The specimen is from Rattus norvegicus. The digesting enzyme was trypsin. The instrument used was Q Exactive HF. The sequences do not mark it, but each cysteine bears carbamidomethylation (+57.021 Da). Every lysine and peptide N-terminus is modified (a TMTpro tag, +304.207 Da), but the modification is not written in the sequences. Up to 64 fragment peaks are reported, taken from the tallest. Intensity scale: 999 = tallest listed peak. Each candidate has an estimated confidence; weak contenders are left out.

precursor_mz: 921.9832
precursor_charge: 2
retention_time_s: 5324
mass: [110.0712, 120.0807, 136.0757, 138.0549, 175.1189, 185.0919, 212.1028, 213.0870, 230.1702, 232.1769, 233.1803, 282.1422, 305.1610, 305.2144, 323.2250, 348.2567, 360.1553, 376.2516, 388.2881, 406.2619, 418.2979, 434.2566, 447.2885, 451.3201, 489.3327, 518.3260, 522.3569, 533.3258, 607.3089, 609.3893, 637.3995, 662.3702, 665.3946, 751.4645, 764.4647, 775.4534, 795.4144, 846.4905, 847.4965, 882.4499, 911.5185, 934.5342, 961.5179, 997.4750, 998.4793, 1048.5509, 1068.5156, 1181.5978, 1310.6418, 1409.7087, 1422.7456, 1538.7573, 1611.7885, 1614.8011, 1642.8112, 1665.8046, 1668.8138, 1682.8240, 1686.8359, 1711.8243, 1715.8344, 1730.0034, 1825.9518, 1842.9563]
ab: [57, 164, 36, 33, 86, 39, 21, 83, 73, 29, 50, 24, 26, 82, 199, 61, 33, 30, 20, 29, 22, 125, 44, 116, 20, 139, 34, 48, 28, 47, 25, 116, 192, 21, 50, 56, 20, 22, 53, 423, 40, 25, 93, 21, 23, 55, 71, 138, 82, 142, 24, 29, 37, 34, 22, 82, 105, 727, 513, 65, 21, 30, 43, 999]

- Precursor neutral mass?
  The neutral mass is 1841.952 Da, from (m/z − 1.00728) × 2.

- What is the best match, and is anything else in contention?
  EVELADSMQTLFR
Conf.: almost certain

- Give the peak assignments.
  120.08 -> immonium F, 175.12 -> y1, 305.16 -> y2-NH3, 305.21 -> intact tag, 406.26 -> a1, 434.26 -> b1, 533.33 -> b2, 662.37 -> b3, 775.45 -> b4, 795.41 -> y6, 846.49 -> b5, 882.45 -> y7, 961.52 -> b6, 997.48 -> y8, 998.48 -> y8 isotope, 1048.55 -> b7, 1068.52 -> y9, 1181.60 -> y10, 1310.64 -> y11, 1409.71 -> y12, 1842.96 -> parent

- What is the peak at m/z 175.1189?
  The ion y1 accounts for m/z 175.1189: the last residue (R), charge 1+.

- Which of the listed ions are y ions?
  y1, y6, y7, y8, y9, y10, y11 and y12.